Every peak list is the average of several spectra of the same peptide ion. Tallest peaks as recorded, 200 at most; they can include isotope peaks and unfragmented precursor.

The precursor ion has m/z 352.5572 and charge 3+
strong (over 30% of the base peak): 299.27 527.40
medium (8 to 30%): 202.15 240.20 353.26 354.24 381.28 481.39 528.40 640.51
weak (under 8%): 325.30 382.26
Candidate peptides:
1) KLGDLLAVAR	90%
Chemical formula: C47H86N14O13
Monoisotopic mass: 1054.6499 Da
Intensity explained: 64%
Bonds covered: 3 of 9
Peak identities: 527.40: b5; 299.27: b3; 528.40: b5 13C; 640.51: b6

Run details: The sample is from Zea mays. Note that fragmentation was by HCD. Expect fragment mass errors of up to 0.5 m/z.